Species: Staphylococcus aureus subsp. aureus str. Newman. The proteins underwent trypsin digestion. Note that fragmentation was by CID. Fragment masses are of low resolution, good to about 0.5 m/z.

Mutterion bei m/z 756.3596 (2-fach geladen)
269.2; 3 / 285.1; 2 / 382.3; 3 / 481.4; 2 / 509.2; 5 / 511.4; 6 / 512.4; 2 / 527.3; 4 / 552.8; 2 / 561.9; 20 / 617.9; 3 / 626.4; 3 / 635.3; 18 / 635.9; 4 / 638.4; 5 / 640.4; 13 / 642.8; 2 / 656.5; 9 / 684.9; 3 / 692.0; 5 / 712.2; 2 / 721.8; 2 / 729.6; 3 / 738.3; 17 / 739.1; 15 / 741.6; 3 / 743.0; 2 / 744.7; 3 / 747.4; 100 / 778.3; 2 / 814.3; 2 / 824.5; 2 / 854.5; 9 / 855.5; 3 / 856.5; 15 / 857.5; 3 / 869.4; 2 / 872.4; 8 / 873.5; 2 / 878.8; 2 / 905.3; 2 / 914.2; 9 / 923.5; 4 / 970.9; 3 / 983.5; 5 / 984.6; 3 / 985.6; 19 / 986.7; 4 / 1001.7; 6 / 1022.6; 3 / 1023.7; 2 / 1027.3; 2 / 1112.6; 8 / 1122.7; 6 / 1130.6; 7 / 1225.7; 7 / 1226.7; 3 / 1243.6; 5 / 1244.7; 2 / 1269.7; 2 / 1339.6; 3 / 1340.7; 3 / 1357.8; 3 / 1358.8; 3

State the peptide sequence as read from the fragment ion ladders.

Precursor (2+) at m/z 756.3596: neutral mass 1510.705 Da.

y ladder (C-terminus first), start = water + proton (19.018):
y2 269.2: +250.2 = a gap (could be H + L/I, or S + Y, in either order)
y3 382.3: +113.1 = L/I
y4 511.4: +129.1 = E
y5 640.4: +129.0 = E
y7 856.5: +216.1 = a gap (could be D + T, or E + S, in either order)
y8 985.6: +129.1 = E
y9 1122.7: +137.1 = H
y10 1269.7: +147.0 = F
From the last y ion to the intact peptide (MH+): 242.0 = a gap (could be E + L/I, or K/Q + N, in either order)

The b series goes from the N-terminus, and its starting value is a proton (1.007):
b? 527.3: +526.3 = residues not identified by this step
b? 656.5: +129.2 = E
b? 872.4: +215.9 = a gap (could be D + T, or E + S, in either order)
b? 1001.7: +129.3 = E
b? 1130.6: +128.9 = E
b? 1243.6: +113.0 = L/I
b? 1357.8: +114.2 = N
Final b -> MH+ less water: 135.9 = residues not identified by this step

The steps fix [242.0 Da]FHE[215.9 Da]EELN[135.9 Da], where a mass stands for residues that they leave open. I and L are not distinguished.

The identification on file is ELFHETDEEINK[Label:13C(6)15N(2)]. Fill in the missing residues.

The gap of 242.0 is EL, calculated 242.127.
The gap of 215.9 is TD, calculated 216.075.
The gap of 135.9 is K[Label:13C(6)15N(2)], calculated 136.109.
The whole peptide comes to 1510.703 Da, against 1510.705 measured.

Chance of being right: 0.99
Annotated peaks: 269.2 is y2+ | 382.3 is y3+ | 511.4 is y4+ | 512.4 is y4+ isotope | 527.3 is b4+ | 561.9 is y9++ | 635.3 is y10++ | 638.4 is b5-H2O+ | 640.4 is y5+ | 656.5 is b5+ | 692.0 is y11++ | 747.4 is parent-H2O++ | 854.5 is b7-H2O+ | 855.5 is b7-H2O+ isotope | 856.5 is y7+ | 857.5 is y7+ isotope | 872.4 is b7+ | 873.5 is b7+ isotope | 983.5 is b8-H2O+ | 984.6 is b8-H2O+ isotope | 985.6 is y8+ | 986.7 is y8+ isotope | 1001.7 is b8+ | 1112.6 is b9-H2O+ | 1122.7 is y9+ | 1130.6 is b9+ | 1225.7 is b10-H2O+ | 1226.7 is b10-H2O+ isotope | 1243.6 is b10+ | 1244.7 is b10+ isotope | 1269.7 is y10+ | 1339.6 is b11-H2O+ | 1340.7 is b11-NH3+ | 1357.8 is b11+